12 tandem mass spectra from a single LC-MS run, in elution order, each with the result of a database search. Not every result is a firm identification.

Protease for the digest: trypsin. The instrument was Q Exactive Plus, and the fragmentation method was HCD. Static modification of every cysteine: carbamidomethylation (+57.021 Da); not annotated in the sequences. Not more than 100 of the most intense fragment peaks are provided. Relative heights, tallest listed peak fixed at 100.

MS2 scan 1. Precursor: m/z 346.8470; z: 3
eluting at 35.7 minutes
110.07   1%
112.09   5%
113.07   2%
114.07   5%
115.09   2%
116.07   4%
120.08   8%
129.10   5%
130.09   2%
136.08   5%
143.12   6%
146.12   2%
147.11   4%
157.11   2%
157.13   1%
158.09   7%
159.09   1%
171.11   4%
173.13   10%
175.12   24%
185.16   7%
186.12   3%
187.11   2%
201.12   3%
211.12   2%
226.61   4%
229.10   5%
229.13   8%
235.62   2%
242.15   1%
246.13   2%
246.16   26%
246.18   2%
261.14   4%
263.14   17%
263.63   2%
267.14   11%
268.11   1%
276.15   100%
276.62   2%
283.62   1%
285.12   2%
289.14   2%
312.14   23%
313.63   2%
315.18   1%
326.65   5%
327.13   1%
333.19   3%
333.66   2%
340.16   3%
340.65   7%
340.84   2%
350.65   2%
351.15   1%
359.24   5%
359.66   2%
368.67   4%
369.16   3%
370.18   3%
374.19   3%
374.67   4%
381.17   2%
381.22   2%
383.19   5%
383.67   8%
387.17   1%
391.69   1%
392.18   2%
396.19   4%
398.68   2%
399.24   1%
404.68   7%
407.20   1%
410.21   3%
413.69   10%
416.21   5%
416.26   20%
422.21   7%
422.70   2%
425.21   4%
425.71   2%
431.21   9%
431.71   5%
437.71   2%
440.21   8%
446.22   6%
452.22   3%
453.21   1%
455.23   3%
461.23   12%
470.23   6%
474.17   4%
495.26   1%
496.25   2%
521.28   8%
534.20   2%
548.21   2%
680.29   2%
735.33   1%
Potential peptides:
1) VLSIGDGIAR with a calcium ion in place of two protons (+37.947 Da); the site is not settled [90%]
Marked peaks: 112.09 = imm. R-NH3, 157.11 = y1-H2O, 158.09 = y1-NH3, 175.12 = y1, 185.16 = a2, 229.13 = y2-NH3, 242.15 = internal GIA, 246.16 = y2, 285.12 = y5++, 313.63 = y6++, 340.84 = p-H2O+++, 359.24 = y3, 370.18 = y7++, 399.24 = y4-NH3, 404.68 = y8-H2O++, 413.69 = y8++, 416.26 = y4, 461.23 = y9-H2O++, 470.23 = y9++, 680.29 = b7

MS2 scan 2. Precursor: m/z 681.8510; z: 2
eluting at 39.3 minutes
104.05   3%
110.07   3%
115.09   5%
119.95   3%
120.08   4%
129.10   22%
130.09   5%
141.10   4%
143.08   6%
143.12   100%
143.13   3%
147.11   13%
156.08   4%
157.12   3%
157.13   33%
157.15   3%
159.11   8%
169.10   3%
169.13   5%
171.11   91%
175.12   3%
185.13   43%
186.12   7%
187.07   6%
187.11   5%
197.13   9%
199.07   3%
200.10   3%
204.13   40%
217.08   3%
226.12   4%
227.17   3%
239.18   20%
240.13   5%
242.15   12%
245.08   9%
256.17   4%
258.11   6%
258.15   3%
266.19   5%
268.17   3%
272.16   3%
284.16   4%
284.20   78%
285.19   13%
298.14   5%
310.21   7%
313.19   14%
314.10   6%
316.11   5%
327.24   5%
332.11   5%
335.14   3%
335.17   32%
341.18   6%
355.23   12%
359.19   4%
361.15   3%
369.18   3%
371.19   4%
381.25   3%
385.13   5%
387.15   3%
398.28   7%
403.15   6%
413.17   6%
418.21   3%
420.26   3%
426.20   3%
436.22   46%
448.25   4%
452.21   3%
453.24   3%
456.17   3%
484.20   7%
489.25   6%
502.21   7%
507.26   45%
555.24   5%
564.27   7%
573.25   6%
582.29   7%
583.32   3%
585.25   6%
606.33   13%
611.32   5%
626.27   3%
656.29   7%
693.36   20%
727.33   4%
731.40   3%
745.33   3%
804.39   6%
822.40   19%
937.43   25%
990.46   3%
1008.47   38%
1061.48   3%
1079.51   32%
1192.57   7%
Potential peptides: unassigned

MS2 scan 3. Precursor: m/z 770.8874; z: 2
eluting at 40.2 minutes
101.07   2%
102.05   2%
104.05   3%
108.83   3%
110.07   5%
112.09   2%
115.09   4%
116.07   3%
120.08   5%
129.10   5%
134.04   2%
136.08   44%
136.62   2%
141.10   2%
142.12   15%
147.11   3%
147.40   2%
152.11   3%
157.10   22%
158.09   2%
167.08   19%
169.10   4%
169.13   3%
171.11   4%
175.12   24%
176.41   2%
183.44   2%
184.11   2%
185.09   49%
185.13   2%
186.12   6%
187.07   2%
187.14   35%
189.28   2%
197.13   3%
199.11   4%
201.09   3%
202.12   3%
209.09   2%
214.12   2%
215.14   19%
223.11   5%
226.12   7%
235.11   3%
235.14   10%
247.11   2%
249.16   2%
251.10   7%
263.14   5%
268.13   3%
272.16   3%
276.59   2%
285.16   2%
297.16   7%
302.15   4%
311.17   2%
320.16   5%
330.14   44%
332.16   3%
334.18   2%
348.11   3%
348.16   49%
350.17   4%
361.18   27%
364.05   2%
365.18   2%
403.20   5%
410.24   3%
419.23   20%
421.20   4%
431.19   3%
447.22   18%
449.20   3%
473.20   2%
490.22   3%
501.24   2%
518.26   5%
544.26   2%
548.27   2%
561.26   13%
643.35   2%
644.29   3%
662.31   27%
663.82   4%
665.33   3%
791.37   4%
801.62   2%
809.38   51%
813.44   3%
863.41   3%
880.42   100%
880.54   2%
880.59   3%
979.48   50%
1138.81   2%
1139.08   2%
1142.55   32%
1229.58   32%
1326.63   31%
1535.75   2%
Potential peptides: no reliable match

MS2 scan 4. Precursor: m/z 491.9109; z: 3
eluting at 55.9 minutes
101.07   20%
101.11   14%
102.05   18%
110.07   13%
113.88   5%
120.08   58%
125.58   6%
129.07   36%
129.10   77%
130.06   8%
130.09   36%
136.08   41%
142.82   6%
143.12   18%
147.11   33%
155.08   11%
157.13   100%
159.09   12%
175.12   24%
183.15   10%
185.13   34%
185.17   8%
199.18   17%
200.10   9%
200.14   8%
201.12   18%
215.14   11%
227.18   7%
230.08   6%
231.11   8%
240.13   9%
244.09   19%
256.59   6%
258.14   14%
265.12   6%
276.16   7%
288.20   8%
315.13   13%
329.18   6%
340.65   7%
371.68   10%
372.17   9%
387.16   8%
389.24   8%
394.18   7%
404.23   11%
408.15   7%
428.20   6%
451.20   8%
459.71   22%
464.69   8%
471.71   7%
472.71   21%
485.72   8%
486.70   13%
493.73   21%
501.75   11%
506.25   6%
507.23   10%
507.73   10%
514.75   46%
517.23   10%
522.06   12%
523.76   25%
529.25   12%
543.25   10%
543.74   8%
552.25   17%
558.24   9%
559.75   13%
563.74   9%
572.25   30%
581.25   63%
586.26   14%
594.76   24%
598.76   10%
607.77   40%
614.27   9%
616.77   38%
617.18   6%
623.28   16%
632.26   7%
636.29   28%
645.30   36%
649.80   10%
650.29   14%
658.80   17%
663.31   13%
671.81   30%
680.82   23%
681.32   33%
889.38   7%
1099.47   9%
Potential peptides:
1) LAGADIETYLLEK, carrying a calcium ion in place of two protons (+37.947 Da) at an undetermined site [90%]
Marked peaks: 101.11 = imm. K, 102.05 = imm. E, 129.10 = y1-H2O, 130.09 = y1-NH3, 136.08 = imm. Y, 147.11 = y1, 157.13 = a2, 185.13 = b2, 200.10 = internal AGA, 244.09 = internal GAD, 258.14 = y2-H2O, 276.16 = y2, 389.24 = y3, 514.75 = y8-H2O++, 523.76 = y8++, 636.29 = y11-H2O++, 645.30 = y11++, 671.81 = y12-H2O++, 680.82 = y12++, 681.32 = y12++ isotope

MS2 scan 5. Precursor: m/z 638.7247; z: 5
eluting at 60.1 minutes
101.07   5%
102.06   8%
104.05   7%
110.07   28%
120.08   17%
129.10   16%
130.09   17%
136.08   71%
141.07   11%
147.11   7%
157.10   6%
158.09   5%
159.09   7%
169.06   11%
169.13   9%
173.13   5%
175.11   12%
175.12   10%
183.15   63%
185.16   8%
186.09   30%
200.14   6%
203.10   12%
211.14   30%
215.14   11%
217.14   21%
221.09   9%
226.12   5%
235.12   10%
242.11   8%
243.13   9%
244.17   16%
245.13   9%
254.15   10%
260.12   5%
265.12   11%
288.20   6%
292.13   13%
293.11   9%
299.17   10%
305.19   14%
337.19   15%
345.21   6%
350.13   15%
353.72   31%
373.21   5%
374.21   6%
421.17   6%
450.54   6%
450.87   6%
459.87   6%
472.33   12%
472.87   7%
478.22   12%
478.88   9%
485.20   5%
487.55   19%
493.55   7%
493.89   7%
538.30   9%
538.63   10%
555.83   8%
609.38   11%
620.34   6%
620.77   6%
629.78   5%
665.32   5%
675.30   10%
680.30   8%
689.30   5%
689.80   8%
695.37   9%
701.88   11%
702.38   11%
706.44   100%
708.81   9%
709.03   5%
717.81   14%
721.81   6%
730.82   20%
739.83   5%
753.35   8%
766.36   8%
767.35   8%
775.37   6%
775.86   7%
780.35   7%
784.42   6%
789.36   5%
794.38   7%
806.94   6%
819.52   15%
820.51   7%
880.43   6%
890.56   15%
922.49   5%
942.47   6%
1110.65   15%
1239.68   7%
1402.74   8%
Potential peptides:
1) TTGIVLDSGDGVSHTVPIYEGYALPHAILR + a calcium ion in place of two protons (+37.947 Da) (site open) [90%]
Marked peaks: 102.06 = imm. E, 110.07 = imm. H, 129.10 = internal GV-CO, 136.08 = imm. Y, 157.10 = internal GV, 158.09 = y1-NH3, 175.11 = a2, 175.12 = y1, 183.15 = internal PI-CO, 203.10 = b2, 211.14 = internal PI, 221.09 = internal GY, 235.12 = internal PH, 242.11 = b3-H2O, 260.12 = b3, 288.20 = y2, 292.13 = internal GYA, 305.19 = y5++, 345.21 = y6-NH3++, 350.13 = internal YEG, 353.72 = y6++, 373.21 = b4, 374.21 = internal PIY, 421.17 = internal EGYA, 472.33 = y4, 538.30 = y14+++, 538.63 = y14+++ isotope, 555.83 = y10++, 609.38 = y5, 620.34 = y11++, 680.30 = b14-H2O++, 689.30 = b14++, 689.80 = b14++ isotope, 701.88 = y12++, 702.38 = y12++ isotope, 706.44 = y6, 730.82 = b15-H2O++, 739.83 = b15++, 780.35 = b16-H2O++, 789.36 = b16++, 806.94 = y14++, 819.52 = y7, 890.56 = y8, 1110.65 = y10, 1239.68 = y11, 1402.74 = y12

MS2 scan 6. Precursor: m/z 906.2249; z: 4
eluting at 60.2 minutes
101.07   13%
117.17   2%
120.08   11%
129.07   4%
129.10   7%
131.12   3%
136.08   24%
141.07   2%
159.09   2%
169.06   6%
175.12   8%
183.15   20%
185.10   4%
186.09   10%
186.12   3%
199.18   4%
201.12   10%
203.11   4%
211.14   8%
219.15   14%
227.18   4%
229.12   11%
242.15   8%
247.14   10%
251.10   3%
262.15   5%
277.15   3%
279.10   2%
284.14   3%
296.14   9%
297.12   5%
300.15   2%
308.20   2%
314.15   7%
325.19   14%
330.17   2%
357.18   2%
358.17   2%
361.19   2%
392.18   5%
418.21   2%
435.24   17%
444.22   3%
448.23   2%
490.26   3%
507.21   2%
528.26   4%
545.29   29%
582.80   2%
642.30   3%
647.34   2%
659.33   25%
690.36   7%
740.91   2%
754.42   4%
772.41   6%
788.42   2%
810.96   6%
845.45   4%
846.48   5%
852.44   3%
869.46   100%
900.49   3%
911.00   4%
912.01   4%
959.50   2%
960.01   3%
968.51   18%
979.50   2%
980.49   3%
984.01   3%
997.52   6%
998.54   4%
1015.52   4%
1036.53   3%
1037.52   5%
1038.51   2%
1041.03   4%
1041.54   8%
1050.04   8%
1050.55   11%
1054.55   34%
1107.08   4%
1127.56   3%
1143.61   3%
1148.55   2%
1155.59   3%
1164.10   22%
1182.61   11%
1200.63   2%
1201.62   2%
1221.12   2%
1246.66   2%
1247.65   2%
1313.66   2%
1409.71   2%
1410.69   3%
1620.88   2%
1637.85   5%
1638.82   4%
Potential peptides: none found

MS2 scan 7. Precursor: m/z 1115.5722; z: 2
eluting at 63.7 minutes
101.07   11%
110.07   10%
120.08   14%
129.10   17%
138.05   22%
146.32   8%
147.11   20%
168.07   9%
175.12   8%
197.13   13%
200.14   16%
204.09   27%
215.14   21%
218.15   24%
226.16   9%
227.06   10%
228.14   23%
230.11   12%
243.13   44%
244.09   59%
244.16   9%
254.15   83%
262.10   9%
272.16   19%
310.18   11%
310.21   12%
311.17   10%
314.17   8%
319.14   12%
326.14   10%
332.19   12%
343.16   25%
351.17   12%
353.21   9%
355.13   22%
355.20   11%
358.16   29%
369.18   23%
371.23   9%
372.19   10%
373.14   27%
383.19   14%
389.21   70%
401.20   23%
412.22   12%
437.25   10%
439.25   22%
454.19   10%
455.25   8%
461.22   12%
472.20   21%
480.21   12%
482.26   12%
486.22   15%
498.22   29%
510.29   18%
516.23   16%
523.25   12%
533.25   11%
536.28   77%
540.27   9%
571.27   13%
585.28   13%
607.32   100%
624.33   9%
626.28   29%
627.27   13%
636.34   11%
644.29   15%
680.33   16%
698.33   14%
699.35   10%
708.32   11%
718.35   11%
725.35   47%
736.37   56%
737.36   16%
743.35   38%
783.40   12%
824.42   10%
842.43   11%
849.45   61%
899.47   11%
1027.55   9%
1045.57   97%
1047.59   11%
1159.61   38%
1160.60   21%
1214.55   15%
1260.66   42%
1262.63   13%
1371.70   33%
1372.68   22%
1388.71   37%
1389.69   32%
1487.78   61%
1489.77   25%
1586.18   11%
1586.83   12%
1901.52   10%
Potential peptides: unknown

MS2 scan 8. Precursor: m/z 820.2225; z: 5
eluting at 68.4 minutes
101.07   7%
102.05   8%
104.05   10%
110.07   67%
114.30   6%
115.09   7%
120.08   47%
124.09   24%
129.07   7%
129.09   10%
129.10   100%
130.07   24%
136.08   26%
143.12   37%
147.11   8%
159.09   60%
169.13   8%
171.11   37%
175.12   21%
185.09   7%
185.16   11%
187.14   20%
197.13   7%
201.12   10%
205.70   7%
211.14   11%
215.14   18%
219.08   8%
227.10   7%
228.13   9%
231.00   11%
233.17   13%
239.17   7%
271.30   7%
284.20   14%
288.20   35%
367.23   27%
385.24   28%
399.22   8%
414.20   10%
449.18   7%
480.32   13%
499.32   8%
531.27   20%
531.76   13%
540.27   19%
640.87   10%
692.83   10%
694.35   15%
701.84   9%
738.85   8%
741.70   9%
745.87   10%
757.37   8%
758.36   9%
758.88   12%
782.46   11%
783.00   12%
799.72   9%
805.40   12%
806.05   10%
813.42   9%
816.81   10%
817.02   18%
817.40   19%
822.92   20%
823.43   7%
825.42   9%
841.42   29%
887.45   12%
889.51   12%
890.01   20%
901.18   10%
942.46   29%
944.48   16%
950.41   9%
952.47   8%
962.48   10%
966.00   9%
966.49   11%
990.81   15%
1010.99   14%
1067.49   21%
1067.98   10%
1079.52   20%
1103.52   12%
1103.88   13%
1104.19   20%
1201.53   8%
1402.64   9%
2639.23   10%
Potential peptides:
1) GILTLK[Methyl]YPIE[Methyl]HGIVTNWDDMEKIWHHTFYNELR [30%]
Marked peaks: 102.05 = imm. E, 104.05 = imm. M, 110.07 = imm. H, 120.08 = imm. F, 136.08 = imm. Y, 143.12 = a2, 159.09 = imm. W, 171.11 = b2, 175.12 = y1, 187.14 = internal LT-CO, 197.13 = internal LT-H2O, 201.12 = internal VT, 211.14 = internal PI, 215.14 = internal LT, 284.20 = b3, 288.20 = y2, 367.23 = b4-H2O, 385.24 = b4, 480.32 = b5-H2O, 540.27 = y8++, 692.83 = y10-H2O++, 694.35 = y5, 701.84 = y10++, 813.42 = y12-H2O++, 816.81 = p-NH3^5, 817.02 = p-NH3^5 isotope, 841.42 = y6, 889.51 = b16++, 890.01 = b16++ isotope, 942.46 = y7, 952.47 = y14++, 1067.49 = y16++, 1079.52 = y8

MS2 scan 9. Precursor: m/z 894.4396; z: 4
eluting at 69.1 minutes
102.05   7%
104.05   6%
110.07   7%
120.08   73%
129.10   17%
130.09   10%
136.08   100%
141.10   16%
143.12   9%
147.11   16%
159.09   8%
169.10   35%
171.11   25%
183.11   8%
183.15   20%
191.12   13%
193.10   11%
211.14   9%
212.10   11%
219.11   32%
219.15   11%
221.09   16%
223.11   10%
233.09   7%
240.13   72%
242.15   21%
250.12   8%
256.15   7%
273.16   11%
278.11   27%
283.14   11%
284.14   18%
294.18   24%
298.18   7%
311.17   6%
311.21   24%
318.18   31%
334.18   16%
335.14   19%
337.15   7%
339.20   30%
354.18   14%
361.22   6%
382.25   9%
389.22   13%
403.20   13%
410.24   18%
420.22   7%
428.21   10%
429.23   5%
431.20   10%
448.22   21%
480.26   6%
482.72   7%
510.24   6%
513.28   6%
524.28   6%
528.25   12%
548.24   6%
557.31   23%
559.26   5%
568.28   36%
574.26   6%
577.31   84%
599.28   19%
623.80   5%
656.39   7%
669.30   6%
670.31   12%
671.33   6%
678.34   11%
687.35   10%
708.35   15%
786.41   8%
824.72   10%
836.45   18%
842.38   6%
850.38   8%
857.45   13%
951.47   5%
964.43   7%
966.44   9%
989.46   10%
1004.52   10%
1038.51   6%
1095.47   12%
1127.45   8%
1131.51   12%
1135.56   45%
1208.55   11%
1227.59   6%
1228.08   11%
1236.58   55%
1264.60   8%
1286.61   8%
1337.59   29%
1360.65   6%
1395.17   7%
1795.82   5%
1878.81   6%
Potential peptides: unassigned

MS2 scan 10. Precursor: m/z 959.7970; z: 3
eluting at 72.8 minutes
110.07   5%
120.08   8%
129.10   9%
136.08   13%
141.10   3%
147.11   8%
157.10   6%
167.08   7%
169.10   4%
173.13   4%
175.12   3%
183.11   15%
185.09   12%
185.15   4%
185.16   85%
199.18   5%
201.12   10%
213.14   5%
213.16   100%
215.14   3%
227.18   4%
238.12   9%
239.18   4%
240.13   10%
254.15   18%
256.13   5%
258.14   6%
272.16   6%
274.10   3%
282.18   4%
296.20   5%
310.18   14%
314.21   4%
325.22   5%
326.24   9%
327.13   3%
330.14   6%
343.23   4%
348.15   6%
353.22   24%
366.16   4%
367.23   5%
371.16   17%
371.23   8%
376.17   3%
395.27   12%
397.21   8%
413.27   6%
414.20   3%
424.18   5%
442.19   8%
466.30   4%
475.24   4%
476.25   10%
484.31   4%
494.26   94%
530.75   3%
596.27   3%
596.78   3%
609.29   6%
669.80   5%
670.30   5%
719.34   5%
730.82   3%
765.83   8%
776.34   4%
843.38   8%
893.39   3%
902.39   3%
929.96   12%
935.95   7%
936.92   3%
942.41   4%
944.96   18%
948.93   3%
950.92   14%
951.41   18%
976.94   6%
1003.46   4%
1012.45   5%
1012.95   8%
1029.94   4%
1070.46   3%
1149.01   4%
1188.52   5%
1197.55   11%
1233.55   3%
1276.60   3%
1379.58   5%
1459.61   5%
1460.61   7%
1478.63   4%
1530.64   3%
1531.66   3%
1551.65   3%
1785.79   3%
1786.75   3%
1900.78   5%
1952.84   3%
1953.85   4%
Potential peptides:
1) VIISAPSADAPMFVVGVNLDAYDPSYK + a calcium ion in place of two protons (+37.947 Da) (site open) [90%]
Marked peaks: 120.08 = imm. F, 129.10 = y1-H2O, 136.08 = imm. Y, 141.10 = internal AP-CO, 147.11 = y1, 157.10 = internal VG, 167.08 = internal PS-H2O, 169.10 = internal AP, 173.13 = internal IS-CO, 183.11 = internal IS-H2O, 185.09 = internal PS, 185.16 = a2, 199.18 = internal II-CO, 201.12 = internal IS, 213.16 = b2, 227.18 = internal II, 238.12 = internal SAP-H2O, 254.15 = internal ISA-H2O, 256.13 = internal SAP, 272.16 = internal ISA, 274.10 = internal SAD, 296.20 = internal IIS-H2O, 310.18 = y2, 314.21 = internal IIS, 326.24 = b3, 330.14 = internal PSY-H2O, 348.15 = internal PSY, 371.16 = internal PSAD, 376.17 = internal PMF, 395.27 = b4-H2O, 397.21 = y3, 413.27 = b4, 442.19 = internal PSADA, 466.30 = b5-H2O, 475.24 = internal PMFV, 476.25 = y4-H2O, 484.31 = b5, 494.26 = y4, 609.29 = y5, 730.82 = y13-H2O++, 843.38 = y7, 976.94 = y17++, 1003.46 = y18-H2O++, 1012.45 = y18++, 1012.95 = y18++ isotope, 1149.01 = y21++, 1188.52 = y22-H2O++, 1197.55 = y22++, 1379.58 = y12, 1478.63 = y13

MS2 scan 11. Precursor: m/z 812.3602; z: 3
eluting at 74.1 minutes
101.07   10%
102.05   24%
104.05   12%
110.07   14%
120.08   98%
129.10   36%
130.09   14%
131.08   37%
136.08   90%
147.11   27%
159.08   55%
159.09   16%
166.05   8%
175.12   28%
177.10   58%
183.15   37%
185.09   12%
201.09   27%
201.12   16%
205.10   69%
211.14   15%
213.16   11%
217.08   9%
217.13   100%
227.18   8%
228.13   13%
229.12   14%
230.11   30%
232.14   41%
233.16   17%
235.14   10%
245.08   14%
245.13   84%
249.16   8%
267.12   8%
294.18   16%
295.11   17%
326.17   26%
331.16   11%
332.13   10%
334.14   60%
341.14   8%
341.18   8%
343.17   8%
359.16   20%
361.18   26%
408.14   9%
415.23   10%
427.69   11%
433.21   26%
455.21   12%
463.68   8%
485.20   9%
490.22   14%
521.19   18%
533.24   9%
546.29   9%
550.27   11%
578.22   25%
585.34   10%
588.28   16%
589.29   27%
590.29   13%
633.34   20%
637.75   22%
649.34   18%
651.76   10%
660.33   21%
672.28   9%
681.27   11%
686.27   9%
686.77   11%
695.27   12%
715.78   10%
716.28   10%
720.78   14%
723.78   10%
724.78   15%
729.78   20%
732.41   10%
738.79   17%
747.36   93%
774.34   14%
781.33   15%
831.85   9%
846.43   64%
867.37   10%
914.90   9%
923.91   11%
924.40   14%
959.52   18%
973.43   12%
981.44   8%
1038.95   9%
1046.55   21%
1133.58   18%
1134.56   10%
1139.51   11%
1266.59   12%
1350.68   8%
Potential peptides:
1) SAAEMVLADDNFSSIVSAVEEGR and a calcium ion in place of two protons (+37.947 Da), position not fixed by the fragments [90%]
Marked peaks: 102.05 = imm. E, 104.05 = imm. M, 120.08 = imm. F, 131.08 = a2, 159.08 = b2, 175.12 = y1, 230.11 = b3, 232.14 = y2, 331.16 = a4, 332.13 = internal AEM, 341.14 = b4-H2O, 343.17 = y3-H2O, 359.16 = b4, 361.18 = y3, 415.23 = internal MVLA, 490.22 = y4, 589.29 = y5, 660.33 = y6, 747.36 = y7, 774.34 = y14++, 831.85 = y15++, 846.43 = y8, 867.37 = y16++, 914.90 = y17-H2O++, 923.91 = y17++, 959.52 = y9, 1038.95 = y19++, 1046.55 = y10, 1133.58 = y11

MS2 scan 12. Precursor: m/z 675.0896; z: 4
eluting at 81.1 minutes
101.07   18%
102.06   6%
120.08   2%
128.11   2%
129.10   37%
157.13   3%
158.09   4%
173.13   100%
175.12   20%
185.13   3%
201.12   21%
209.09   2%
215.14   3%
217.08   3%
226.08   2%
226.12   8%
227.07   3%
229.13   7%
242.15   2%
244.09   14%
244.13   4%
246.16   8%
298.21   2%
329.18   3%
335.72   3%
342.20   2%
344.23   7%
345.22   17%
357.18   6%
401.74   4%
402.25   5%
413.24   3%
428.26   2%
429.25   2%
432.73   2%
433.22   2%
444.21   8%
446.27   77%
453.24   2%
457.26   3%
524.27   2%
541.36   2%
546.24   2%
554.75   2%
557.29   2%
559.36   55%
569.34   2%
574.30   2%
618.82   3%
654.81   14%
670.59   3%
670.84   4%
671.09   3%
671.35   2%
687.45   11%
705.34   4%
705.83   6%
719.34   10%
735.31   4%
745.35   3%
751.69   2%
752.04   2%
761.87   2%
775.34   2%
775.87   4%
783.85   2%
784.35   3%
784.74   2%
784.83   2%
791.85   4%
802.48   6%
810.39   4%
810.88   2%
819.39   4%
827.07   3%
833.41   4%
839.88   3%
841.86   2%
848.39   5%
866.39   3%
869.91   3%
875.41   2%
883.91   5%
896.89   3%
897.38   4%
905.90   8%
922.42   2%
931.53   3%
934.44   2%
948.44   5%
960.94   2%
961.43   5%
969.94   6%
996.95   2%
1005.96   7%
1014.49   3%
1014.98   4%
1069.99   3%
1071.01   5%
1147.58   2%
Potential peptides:
1) SLQDIIAILGMDELSEEDKLTVAR plus a calcium ion in place of two protons (+37.947 Da), site not determined [90%]
Marked peaks: 101.07 = imm. Q, 102.06 = imm. E, 157.13 = internal IA-CO, 158.09 = y1-NH3, 173.13 = a2, 175.12 = y1, 185.13 = internal IA, 201.12 = b2, 215.14 = internal LT, 217.08 = internal SE, 229.13 = y2-NH3, 242.15 = internal LQ, 244.09 = internal QD, 244.13 = internal DK, 246.16 = y2, 298.21 = internal IIA, 329.18 = b3, 335.72 = y6-NH3++, 342.20 = internal DII, 344.23 = y6++, 345.22 = y3, 357.18 = internal LQD, 401.74 = y7++, 413.24 = internal DIIA, 428.26 = y4-H2O, 429.25 = y4-NH3, 444.21 = b4, 446.27 = y4, 457.26 = y8-H2O++, 557.29 = b5, 559.36 = y5, 574.30 = y10++, 670.59 = p-H2O++++, 670.84 = p-NH3++++, 671.09 = p-NH3++++ isotope, 687.45 = y6, 705.34 = y12-H2O++, 705.83 = y12-H2O++ isotope, 802.48 = y7, 922.42 = y16++, 931.53 = y8, 1014.49 = y18++, 1069.99 = b19++